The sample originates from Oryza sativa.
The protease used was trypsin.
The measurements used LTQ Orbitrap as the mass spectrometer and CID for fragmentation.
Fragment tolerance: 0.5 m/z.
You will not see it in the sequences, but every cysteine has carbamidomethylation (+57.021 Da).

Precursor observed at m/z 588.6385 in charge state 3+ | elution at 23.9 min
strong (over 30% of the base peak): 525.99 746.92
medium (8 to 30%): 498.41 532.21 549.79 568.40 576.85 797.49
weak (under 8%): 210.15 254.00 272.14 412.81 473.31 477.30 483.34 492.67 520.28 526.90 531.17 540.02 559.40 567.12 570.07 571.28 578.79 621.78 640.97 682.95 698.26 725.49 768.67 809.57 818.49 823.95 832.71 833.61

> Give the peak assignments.
473.31 [y4]; 412.81 [y7++ +VHD]; 477.30 [y8++ +E]; 576.85 [y10++ +AQ]; 640.97 [y11++ +Q]; 698.26 [y12++ +D]; 746.92 [y13++ +P]; 498.41 [y13+++]; 797.49 [y14++ +T]; 272.14 [b3 +VAT]; 520.28 [b10++]; 525.99 [y14-H2O+++]; 549.79 [y15-H2O+++]; 532.21 [y14+++ or y9-H2O++]

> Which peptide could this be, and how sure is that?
{"VATPDQAQEVHDGLRK": "firm"}

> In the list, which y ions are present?
y4, y7, y8, y10, y11, y12, y13 and y14.

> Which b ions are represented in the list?
b3 and b10.

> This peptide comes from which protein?
Triosephosphate isomerase, cytosolic (TPI, P48494), residues 176 to 191; the same sequence is also encoded elsewhere (other genes: 1).

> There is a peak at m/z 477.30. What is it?
What appears at m/z 477.30 is y8++, namely the last 8 residues (EVHDGLRK), charge 2+.